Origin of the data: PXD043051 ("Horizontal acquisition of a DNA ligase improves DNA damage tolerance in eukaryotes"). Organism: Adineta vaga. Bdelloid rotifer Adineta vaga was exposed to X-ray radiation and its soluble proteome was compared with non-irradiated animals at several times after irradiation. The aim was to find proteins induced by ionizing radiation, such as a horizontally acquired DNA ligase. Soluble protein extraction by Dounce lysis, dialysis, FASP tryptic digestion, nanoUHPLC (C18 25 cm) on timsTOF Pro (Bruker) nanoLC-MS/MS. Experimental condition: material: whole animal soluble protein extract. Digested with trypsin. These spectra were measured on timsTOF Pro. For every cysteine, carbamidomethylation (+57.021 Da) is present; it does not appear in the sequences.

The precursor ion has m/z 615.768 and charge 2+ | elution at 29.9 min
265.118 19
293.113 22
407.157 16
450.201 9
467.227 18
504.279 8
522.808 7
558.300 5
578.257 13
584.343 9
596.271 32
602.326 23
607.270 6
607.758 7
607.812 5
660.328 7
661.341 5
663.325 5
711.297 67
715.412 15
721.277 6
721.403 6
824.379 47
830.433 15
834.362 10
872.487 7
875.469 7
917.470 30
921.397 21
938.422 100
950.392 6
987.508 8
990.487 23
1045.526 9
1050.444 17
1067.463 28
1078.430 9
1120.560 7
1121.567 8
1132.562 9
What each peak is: 265.118 [a2]; 293.113 [b2]; 407.157 [b3]; 450.201 [y3-NH3]; 467.227 [y3]; 578.257 [y4-H2O]; 596.271 [y4]; 711.297 [y5]; 824.379 [y6]; 921.397 [y7-NH3]; 938.422 [y7]; 1050.444 [y8-NH3]; 1067.463 [y8]
Interpretation: YENLDEYER (prob. 99%)
Modifications: none | Formula: C53H75N13O21 | Calculated monoisotopic mass: 1229.5200 Da | Share of listed intensity explained: 61% | Backbone bonds with an ion: 6 of 8 | Observed mass: 1229.521 Da | Order taken from the database: Y7-R9